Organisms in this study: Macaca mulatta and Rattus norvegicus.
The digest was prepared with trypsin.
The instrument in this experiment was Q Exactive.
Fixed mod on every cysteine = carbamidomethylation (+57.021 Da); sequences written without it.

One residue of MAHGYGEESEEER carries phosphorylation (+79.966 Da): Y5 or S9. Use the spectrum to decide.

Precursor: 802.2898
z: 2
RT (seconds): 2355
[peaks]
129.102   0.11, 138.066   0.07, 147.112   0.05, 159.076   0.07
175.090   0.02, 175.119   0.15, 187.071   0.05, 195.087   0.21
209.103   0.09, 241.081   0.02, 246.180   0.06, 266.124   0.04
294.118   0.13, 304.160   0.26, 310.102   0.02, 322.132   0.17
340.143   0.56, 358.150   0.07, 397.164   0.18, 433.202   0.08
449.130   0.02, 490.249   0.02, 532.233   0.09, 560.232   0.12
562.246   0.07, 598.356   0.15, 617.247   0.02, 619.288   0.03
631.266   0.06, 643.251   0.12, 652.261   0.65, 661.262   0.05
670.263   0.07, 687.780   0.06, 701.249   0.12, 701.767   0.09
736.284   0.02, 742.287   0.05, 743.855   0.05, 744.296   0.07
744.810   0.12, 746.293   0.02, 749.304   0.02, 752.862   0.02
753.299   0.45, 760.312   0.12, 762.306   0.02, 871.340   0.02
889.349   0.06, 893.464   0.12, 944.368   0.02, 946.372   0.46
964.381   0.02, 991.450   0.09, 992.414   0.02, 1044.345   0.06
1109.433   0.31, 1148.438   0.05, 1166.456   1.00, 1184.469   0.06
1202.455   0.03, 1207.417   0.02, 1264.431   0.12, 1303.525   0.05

The modification must be on S9, not on Y5, to fit b5 at 560.232, b6 at 617.247 and y8 at 1044.345. Site: S9. Peptide: MAHGYGEES[Phospho]EEER.

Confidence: very strong
Annotation:
m/z 159.076: internal GE-CO
m/z 175.090: a2
m/z 175.119: y1
m/z 187.071: internal GE
m/z 195.087: internal HG
m/z 209.103: internal AH
m/z 266.124: internal AHG
m/z 304.160: y2
m/z 322.132: b3-H2O
m/z 340.143: b3
m/z 358.150: internal HGY
m/z 397.164: b4
m/z 433.202: y3
m/z 532.233: a5
m/z 560.232: b5
m/z 562.246: y4
m/z 617.247: b6
m/z 631.266: y5-H3PO4
m/z 652.261: y11-H3PO4 2+
m/z 687.780: y12-H3PO4 2+
m/z 701.249: y11 2+
m/z 746.293: b7
m/z 753.299: p-H3PO4 2+
m/z 760.312: y6-H3PO4
m/z 889.349: y7-H3PO4
m/z 946.372: y8-H3PO4
m/z 1044.345: y8
m/z 1109.433: y9-H3PO4
m/z 1166.456: y10-H3PO4
m/z 1207.417: y9
m/z 1264.431: y10
m/z 1303.525: y11-H3PO4